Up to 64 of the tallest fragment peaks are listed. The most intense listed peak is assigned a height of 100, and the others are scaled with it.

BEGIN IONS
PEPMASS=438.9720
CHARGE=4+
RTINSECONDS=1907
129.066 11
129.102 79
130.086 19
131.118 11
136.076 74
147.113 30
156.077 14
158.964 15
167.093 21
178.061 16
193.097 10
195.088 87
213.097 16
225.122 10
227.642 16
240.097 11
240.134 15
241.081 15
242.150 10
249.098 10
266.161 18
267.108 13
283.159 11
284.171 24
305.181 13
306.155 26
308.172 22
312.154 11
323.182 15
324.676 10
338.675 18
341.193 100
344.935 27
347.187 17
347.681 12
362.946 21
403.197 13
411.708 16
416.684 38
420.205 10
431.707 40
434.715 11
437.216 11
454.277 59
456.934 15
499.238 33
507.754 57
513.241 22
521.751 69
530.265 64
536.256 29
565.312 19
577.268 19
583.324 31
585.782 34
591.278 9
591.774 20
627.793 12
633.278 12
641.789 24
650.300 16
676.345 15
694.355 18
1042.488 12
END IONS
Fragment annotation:
| m/z | ion |
|---|---|
| 129.102 | y1-H2O+ |
| 130.086 | y1-NH3+ |
| 136.076 | immonium Y |
| 147.113 | y1+ |
| 167.093 | GH-CO internal |
| 195.088 | GH internal |
| 227.642 | y4++ |
| 240.134 | b2-H2O+ |
| 242.150 | QL internal |
| 249.098 | HE-H2O internal |
| 266.161 | y2-H2O+ |
| 267.108 | HE internal |
| 283.159 | y5-H2O++ |
| 284.171 | y2+ |
| 308.172 | LGH internal |
| 323.182 | y3-H2O+ |
| 338.675 | b6-NH3++ |
| 341.193 | y3+ |
| 347.187 | b6++ |
| 347.681 | y6-NH3++ |
| 403.197 | b7-NH3++ |
| 411.708 | b7++ |
| 431.707 | b8-NH3++ |
| 434.715 | parent-NH3++++ |
| 437.216 | LGHE internal |
| 454.277 | y4+ |
| 513.241 | b9-NH3++ |
| 521.751 | b9++ |
| 536.256 | b14+++ |
| 565.312 | y5-H2O+ |
| 577.268 | b10-NH3++ |
| 583.324 | y5+ |
| 585.782 | b10++ |
| 627.793 | y11++ |
| 641.789 | b11-NH3++ |
| 650.300 | b11++ |
| 676.345 | b6-NH3+ |
| 694.355 | y6-NH3+ |
| 1042.488 | b9+ |
Candidate: KEQLGHEGYQEIGHK
Posterior probability: 99%
Close rivals: n/a
Elemental formula: C76H117N23O25 | Monoisotopic mass: 1751.8591 Da | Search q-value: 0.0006 | Protein: Em-like protein GEA1 (EM1, Q07187) | Protein positions: 49-63 | Observed mass: 1751.859 Da

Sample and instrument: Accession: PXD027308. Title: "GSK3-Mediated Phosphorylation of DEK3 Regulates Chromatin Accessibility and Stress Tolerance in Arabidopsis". The sample is from Arabidopsis thaliana. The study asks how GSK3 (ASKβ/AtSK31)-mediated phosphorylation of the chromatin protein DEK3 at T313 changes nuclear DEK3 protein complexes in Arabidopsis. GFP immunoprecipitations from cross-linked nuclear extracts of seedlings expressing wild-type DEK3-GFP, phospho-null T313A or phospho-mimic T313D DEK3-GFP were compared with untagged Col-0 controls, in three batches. The peptides result from digestion with trypsin. Instrument and fragmentation method: Q Exactive, HCD.